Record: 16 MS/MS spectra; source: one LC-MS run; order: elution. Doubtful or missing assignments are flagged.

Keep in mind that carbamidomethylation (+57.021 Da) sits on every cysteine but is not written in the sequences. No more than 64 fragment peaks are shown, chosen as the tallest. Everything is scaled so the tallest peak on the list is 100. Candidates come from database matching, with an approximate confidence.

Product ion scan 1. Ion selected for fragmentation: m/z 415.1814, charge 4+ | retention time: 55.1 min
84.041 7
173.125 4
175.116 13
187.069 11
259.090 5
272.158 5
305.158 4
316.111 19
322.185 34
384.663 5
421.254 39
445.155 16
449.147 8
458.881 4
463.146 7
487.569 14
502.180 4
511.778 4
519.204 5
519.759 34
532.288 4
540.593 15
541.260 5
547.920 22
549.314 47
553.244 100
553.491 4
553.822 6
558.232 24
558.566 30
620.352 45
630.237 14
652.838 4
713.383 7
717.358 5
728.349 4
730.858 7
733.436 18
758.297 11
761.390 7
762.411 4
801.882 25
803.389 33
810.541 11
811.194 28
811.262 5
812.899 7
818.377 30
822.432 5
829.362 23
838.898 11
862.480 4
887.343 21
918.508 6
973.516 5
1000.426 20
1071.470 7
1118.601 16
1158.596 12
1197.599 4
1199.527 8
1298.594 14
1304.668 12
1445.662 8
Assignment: ADEEGQQEIAQVFR, carrying a calcium ion in place of two protons (+37.947 Da) at an undetermined site (probable)
Peaks accounted for:
| m/z | ion |
|---|---|
| 175.116 | y1 |
| 322.185 | y2 |
| 421.254 | y3 |
| 549.314 | y4 |
| 620.352 | y5 |
| 733.436 | y6 |
| 187.069 | b2 |
| 316.111 | b3 |
| 445.155 | b4 |
| 502.180 | b5 |
| 630.237 | b6 |
| 758.297 | b7 |
| 305.158 | y2-NH3 |
| 532.288 | y4-NH3 |
| 553.244 | p 3+ |
| 829.362 | p 2+ |

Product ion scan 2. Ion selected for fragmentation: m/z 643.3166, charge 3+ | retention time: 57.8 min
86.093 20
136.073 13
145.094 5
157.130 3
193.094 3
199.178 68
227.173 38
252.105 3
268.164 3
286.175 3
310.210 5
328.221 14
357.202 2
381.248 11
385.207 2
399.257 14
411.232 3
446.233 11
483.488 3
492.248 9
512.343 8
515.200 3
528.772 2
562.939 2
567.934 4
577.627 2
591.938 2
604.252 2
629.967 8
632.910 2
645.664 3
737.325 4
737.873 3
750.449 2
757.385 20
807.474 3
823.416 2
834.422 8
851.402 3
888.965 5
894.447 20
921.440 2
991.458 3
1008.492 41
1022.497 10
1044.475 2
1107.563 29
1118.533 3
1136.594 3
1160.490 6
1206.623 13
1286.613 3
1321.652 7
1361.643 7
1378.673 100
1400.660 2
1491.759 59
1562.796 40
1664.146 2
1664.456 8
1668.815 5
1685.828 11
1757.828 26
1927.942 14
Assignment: LITAIGDVVNHDPVVGDR plus a calcium ion in place of two protons (+37.947 Da), site not determined (probable)
Peaks accounted for:
| m/z | ion |
|---|---|
| 446.233 | y4 |
| 757.385 | y7 |
| 894.447 | y8 |
| 1008.492 | y9 |
| 1107.563 | y10 |
| 1206.623 | y11 |
| 851.402 | y16 2+ |
| 567.934 | y16 3+ |
| 227.173 | b2 |
| 328.221 | b3 |
| 399.257 | b4 |
| 512.343 | b5 |
| 1286.613 | b12 |
| 991.458 | y9-NH3 |
| 310.210 | b3-H2O |
| 381.248 | b4-H2O |
| 199.178 | a2 |
| 268.164 | ITA-H2O internal |
| 286.175 | ITA internal |

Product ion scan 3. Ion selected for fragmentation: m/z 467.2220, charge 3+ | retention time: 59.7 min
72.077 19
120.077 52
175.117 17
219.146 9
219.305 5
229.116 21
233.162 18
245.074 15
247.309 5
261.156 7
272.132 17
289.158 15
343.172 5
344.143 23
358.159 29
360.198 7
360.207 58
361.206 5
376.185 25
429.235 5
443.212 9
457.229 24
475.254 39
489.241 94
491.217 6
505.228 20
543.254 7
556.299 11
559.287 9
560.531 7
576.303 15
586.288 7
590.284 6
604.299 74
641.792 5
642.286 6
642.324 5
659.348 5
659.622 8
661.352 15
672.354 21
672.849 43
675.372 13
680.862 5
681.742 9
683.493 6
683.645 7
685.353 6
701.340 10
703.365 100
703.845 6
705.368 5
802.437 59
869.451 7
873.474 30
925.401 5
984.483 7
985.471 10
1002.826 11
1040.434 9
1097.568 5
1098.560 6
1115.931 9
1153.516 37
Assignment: VFLDEVVAEANR and a calcium ion in place of two protons (+37.947 Da), position not fixed by the fragments (probable)
Peaks accounted for:
| m/z | ion |
|---|---|
| 175.117 | y1 |
| 289.158 | y2 |
| 360.198 | y3 |
| 925.401 | y8 |
| 1040.434 | y9 |
| 1153.516 | y10 |
| 475.254 | b4 |
| 604.299 | b5 |
| 703.365 | b6 |
| 802.437 | b7 |
| 873.474 | b8 |
| 272.132 | y2-NH3 |
| 343.172 | y3-NH3 |
| 641.792 | y11-H2O 2+ |
| 642.286 | y11-NH3 2+ |
| 586.288 | b5-H2O |
| 685.353 | b6-H2O |
| 219.146 | a2 |
| 576.303 | a5 |
| 675.372 | a6 |
| 344.143 | DEV internal |
| 358.159 | LDE internal |
| 376.185 | FLD internal |
| 443.212 | DEVV internal |
| 457.229 | LDEV internal |
| 505.228 | FLDE internal |

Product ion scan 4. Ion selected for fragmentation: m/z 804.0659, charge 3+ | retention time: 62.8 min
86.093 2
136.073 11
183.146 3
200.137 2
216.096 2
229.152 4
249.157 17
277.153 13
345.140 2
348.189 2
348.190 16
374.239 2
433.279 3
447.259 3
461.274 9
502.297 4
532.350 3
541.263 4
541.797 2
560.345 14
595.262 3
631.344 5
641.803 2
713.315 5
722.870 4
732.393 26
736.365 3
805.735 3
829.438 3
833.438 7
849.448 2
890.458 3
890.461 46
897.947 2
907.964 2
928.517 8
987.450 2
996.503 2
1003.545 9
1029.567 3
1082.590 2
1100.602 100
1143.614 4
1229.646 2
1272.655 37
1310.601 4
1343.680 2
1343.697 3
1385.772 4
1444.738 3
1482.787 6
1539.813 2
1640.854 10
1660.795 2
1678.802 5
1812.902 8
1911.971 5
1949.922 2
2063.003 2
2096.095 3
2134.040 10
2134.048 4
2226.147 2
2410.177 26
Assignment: YLALVGDPVTNEPIGTTEQNLK + a calcium ion in place of two protons (+37.947 Da) (site open) (probable)
Peaks accounted for:
| m/z | ion |
|---|---|
| 374.239 | y3 |
| 502.297 | y4 |
| 631.344 | y5 |
| 732.393 | y6 |
| 833.438 | y7 |
| 890.458 | y8 |
| 1003.545 | y9 |
| 1100.602 | y10 |
| 1229.646 | y11 |
| 1343.680 | y12 |
| 1444.738 | y13 |
| 722.870 | y13 2+ |
| 1640.854 | y15 |
| 1949.922 | y18 |
| 2063.003 | y19 |
| 2134.040 | y20 |
| 277.153 | b2 |
| 348.190 | b3 |
| 461.274 | b4 |
| 560.345 | b5 |
| 1310.601 | b12 |
| 1678.802 | b16 |
| 1082.590 | y10-H2O |
| 541.797 | y10-H2O 2+ |
| 1660.795 | b16-H2O |
| 249.157 | a2 |
| 433.279 | a4 |
| 532.350 | a5 |
| 2410.177 | p |
| 345.140 | TNE internal |
| 541.263 | PVTNE internal |
| 136.073 | imm Y |

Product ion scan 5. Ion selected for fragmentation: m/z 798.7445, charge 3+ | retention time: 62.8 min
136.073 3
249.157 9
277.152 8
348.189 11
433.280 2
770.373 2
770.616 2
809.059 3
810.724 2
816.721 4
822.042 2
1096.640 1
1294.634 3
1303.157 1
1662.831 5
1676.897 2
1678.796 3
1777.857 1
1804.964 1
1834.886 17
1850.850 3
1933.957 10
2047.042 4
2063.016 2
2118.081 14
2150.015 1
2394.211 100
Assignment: YLALVGDPVTNEPIGTTEQNLK with a sodium ion in place of a proton (+21.982 Da); the site is not settled (uncertain)
Peaks accounted for:
| m/z | ion |
|---|---|
| 1662.831 | y15 |
| 1777.857 | y16 |
| 1834.886 | y17 |
| 1933.957 | y18 |
| 2047.042 | y19 |
| 2118.081 | y20 |
| 277.152 | b2 |
| 348.189 | b3 |
| 249.157 | a2 |
| 2394.211 | p |
| 136.073 | imm Y |

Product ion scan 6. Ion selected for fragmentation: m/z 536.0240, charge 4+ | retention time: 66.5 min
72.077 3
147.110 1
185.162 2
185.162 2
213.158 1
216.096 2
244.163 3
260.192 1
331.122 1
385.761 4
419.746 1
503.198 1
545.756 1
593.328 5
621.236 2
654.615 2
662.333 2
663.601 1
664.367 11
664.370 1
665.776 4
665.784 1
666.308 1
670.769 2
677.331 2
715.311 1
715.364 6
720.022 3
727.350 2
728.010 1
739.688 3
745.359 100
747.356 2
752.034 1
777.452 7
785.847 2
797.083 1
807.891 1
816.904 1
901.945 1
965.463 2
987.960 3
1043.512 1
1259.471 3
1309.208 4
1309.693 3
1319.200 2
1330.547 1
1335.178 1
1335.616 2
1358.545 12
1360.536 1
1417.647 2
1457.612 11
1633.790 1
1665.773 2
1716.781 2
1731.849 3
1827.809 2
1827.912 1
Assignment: unidentified

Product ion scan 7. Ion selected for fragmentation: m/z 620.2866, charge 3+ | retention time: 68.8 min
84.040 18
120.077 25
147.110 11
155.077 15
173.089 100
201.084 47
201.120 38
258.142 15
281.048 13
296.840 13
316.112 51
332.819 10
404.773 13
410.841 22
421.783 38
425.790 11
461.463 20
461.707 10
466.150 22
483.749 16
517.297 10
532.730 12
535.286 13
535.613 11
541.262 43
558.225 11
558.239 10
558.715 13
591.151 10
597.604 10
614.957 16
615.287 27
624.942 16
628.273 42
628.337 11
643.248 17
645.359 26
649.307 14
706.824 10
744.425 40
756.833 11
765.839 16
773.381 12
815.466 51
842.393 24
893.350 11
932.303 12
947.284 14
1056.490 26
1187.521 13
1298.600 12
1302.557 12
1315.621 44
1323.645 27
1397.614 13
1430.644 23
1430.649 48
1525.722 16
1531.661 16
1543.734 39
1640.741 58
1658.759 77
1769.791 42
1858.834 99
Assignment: no reliable match

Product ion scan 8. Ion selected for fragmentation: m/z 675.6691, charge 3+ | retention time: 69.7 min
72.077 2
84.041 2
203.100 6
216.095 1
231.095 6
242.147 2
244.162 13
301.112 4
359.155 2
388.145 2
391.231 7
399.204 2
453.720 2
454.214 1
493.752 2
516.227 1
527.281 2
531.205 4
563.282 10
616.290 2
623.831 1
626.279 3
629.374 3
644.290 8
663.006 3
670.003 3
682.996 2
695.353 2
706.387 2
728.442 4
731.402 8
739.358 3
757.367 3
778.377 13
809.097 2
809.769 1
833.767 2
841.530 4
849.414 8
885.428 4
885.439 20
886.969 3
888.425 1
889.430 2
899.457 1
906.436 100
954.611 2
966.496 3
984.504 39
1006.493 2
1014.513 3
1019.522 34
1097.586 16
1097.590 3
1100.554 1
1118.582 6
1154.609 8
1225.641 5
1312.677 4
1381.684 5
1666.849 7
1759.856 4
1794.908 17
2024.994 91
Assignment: unidentified

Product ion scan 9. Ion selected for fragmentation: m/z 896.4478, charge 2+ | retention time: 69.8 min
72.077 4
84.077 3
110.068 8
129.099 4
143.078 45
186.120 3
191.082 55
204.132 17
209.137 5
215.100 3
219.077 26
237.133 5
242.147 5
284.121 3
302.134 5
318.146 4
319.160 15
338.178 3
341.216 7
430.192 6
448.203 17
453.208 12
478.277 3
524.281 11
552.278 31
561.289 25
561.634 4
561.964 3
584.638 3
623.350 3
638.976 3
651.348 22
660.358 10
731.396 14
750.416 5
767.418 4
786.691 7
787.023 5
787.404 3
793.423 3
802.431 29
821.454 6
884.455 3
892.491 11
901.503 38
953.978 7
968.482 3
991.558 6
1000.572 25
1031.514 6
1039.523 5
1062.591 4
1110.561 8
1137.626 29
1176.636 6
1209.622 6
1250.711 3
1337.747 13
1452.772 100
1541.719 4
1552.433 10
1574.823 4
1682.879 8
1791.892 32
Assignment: SMVDSIHVVAAVIEDGK + a sodium ion in place of a proton (+21.982 Da) (site open) (probable)
Peaks accounted for:
| m/z | ion |
|---|---|
| 204.132 | y2 |
| 319.160 | y3 |
| 448.203 | y4 |
| 561.289 | y5 |
| 660.358 | y6 |
| 731.396 | y7 |
| 802.431 | y8 |
| 901.503 | y9 |
| 1000.572 | y10 |
| 1137.626 | y11 |
| 1250.711 | y12 |
| 1337.747 | y13 |
| 787.404 | y15 2+ |
| 219.077 | b2 |
| 318.146 | b3 |
| 302.134 | y3-NH3 |
| 430.192 | y4-H2O |
| 884.455 | y9-NH3 |
| 191.082 | a2 |
| 1791.892 | p |
| 237.133 | HV internal |
| 341.216 | VVAA internal |
| 110.068 | imm H |

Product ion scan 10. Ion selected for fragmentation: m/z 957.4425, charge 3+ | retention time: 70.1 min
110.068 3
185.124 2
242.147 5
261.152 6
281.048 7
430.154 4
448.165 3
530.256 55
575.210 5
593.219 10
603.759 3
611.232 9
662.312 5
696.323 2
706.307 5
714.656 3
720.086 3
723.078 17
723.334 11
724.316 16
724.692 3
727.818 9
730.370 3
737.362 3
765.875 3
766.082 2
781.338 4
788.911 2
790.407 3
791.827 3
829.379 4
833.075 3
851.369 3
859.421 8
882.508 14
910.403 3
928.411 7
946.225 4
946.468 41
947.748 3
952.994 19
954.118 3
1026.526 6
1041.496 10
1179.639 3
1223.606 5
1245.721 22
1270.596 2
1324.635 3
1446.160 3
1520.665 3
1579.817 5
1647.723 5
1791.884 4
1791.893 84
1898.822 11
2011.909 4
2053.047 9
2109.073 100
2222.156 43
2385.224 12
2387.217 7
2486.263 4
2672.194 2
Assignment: SGDSTYLGFIPDGSLVHNIETVPGDGGK with a calcium ion in place of two protons (+37.947 Da) (unlocalised) (uncertain)
Peaks accounted for:
| m/z | ion |
|---|---|
| 261.152 | y3 |
| 530.256 | y6 |
| 730.370 | y8 |
| 859.421 | y9 |
| 1223.606 | y12 |
| 1579.817 | y16 |
| 790.407 | y16 2+ |
| 448.165 | b5 |
| 611.232 | b6 |
| 724.316 | b7 |
| 781.338 | b8 |
| 928.411 | b9 |
| 1041.496 | b10 |
| 1647.723 | b16 |
| 1898.822 | b18 |
| 2011.909 | b19 |
| 430.154 | b5-H2O |
| 593.219 | b6-H2O |
| 706.307 | b7-H2O |
| 910.403 | b9-H2O |
| 696.323 | a7 |

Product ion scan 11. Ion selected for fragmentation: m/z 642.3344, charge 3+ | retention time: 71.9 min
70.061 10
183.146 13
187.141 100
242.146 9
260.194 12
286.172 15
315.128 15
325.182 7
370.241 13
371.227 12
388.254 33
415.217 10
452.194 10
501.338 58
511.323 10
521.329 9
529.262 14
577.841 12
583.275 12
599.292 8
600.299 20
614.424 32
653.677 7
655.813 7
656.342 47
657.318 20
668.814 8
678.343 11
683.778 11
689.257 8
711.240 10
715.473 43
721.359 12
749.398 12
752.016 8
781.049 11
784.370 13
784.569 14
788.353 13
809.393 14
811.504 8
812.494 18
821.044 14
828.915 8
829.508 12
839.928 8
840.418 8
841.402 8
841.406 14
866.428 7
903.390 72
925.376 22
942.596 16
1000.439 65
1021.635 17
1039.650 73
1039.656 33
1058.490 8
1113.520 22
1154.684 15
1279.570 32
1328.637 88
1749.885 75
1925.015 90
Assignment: not identified

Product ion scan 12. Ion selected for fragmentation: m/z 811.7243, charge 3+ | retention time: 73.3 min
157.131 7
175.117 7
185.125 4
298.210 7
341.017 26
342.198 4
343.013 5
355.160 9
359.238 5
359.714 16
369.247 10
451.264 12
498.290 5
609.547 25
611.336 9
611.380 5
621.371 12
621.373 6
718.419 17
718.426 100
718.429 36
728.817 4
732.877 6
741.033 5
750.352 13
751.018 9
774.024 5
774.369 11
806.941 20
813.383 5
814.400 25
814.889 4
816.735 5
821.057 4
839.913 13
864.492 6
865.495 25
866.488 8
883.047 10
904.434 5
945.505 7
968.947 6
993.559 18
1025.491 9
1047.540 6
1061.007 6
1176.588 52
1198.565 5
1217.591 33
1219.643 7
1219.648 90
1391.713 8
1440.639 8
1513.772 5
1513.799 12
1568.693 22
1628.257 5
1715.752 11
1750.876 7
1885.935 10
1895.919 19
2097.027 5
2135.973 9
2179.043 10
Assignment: IALALEGSEYEPEQFPGLIYR with a calcium ion in place of two protons (+37.947 Da) (unlocalised) (probable)
Peaks accounted for:
| m/z | ion |
|---|---|
| 175.117 | y1 |
| 451.264 | y3 |
| 621.371 | y5 |
| 718.426 | y6 |
| 359.714 | y6 2+ |
| 865.495 | y7 |
| 993.559 | y8 |
| 1219.648 | y10 |
| 2135.973 | y18 |
| 750.352 | y19 3+ |
| 185.125 | b2 |
| 298.210 | b3 |
| 369.247 | b4 |
| 611.380 | b6 |
| 1047.540 | b10 |
| 1440.639 | b13 |
| 1568.693 | b14 |
| 1715.752 | b15 |
| 157.131 | a2 |
| 355.160 | PEQ internal |

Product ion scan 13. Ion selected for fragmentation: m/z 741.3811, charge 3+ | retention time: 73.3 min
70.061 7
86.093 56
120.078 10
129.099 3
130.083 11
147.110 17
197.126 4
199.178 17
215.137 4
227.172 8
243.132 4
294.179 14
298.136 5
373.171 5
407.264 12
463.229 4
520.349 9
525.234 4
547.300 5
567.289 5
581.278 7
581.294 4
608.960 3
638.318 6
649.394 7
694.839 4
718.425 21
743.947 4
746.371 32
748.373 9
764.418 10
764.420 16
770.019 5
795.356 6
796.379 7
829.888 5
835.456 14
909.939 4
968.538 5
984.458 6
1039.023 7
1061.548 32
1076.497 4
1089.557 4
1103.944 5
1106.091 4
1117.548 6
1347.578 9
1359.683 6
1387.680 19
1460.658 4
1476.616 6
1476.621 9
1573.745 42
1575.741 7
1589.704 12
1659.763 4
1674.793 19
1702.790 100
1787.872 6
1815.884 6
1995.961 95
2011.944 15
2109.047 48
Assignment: IILELANGPTTPEADEILFK plus a calcium ion in place of two protons (+37.947 Da), site not determined (uncertain)
Peaks accounted for:
| m/z | ion |
|---|---|
| 294.179 | y2 |
| 407.264 | y3 |
| 520.349 | y4 |
| 649.394 | y5 |
| 764.418 | y6 |
| 835.456 | y7 |
| 1995.961 | y18 |
| 2109.047 | y19 |
| 227.172 | b2 |
| 1387.680 | b13 |
| 1573.745 | b15 |
| 1702.790 | b16 |
| 1815.884 | b17 |
| 199.178 | a2 |
| 1359.683 | a13 |
| 1674.793 | a16 |
| 1787.872 | a17 |
| 243.132 | LE internal |

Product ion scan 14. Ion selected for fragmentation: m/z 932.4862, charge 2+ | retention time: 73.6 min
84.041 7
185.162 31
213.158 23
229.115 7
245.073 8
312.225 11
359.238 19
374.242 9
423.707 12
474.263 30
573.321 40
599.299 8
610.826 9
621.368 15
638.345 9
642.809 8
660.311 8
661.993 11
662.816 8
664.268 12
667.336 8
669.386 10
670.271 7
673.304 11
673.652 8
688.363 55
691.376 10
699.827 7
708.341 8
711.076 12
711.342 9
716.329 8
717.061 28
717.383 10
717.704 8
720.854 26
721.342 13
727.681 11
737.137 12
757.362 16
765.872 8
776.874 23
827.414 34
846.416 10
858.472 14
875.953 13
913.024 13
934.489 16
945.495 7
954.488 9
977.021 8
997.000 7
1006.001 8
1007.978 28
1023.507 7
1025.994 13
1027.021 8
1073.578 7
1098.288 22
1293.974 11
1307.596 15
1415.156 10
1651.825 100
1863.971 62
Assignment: IVVLDEIDSGLDVDALR with a sodium ion in place of a proton (+21.982 Da) (unlocalised) (probable)
Peaks accounted for:
| m/z | ion |
|---|---|
| 359.238 | y3 |
| 474.263 | y4 |
| 688.363 | y6 |
| 858.472 | y8 |
| 945.495 | y9 |
| 662.816 | y12 2+ |
| 776.874 | y14 2+ |
| 1651.825 | y15 |
| 875.953 | y16 2+ |
| 213.158 | b2 |
| 312.225 | b3 |
| 669.386 | b6 |
| 1307.596 | y12-NH3 |
| 711.342 | y13-H2O 2+ |
| 185.162 | a2 |
| 1863.971 | p |

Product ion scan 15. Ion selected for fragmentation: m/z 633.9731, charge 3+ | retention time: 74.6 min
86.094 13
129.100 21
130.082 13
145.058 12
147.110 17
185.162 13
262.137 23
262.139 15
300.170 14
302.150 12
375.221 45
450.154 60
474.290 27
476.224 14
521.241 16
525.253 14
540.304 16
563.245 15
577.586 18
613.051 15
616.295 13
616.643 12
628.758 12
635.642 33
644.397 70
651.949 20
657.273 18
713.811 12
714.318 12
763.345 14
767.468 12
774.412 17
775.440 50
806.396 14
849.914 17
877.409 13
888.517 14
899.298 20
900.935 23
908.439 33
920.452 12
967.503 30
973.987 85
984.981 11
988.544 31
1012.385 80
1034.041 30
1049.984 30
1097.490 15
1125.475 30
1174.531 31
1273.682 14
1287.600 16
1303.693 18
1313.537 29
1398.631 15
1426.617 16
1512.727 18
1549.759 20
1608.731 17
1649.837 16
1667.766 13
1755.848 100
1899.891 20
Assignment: SGGSVNETELIMGLVIDK with a calcium ion in place of two protons (+37.947 Da) (unlocalised) (probable)
Peaks accounted for:
| m/z | ion |
|---|---|
| 262.139 | y2 |
| 375.221 | y3 |
| 474.290 | y4 |
| 644.397 | y6 |
| 775.440 | y7 |
| 888.517 | y8 |
| 1512.727 | y13 |
| 806.396 | y14 2+ |
| 849.914 | y15 2+ |
| 1755.848 | y16 |
| 145.058 | b2 |
| 899.298 | b9 |
| 1012.385 | b10 |
| 1125.475 | b11 |
| 1313.537 | b13 |
| 1426.617 | b14 |
| 1899.891 | p |
| 302.150 | IMG internal |
| 86.094 | imm L/I |

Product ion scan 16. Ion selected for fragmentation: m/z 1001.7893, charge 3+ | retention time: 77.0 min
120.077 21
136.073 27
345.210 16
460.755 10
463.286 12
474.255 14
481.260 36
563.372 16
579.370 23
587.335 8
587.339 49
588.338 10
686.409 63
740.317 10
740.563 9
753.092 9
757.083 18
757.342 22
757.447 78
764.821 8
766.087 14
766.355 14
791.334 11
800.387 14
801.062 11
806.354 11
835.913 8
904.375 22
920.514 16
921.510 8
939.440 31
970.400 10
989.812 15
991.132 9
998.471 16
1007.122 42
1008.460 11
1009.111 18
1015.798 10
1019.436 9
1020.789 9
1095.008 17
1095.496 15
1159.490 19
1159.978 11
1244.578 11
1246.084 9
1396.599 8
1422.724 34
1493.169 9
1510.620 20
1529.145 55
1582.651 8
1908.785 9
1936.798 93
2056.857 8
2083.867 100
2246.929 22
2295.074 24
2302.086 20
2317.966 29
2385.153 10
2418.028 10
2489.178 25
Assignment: ANNSLWITTSPGDDAPEEFYAVIETPK + a calcium ion in place of two protons (+37.947 Da) (site open) (uncertain)
Peaks accounted for:
| m/z | ion |
|---|---|
| 345.210 | y3 |
| 474.255 | y4 |
| 587.339 | y5 |
| 686.409 | y6 |
| 757.447 | y7 |
| 920.514 | y8 |
| 460.755 | y8 2+ |
| 1422.724 | y12 |
| 1510.620 | b14 |
| 1936.798 | b18 |
| 2083.867 | b19 |
| 2246.929 | b20 |
| 2317.966 | b21 |
| 588.338 | y5 iso1 |
| 921.510 | y8 iso1 |

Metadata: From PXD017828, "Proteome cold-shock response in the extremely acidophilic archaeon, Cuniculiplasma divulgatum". The biological source of the sample is Cuniculiplasma divulgatum. Experimental condition: strain: S5 (JCM 30642T); material: cells; medium: modified DSMZ medium 88. Protein cleavage by trypsin.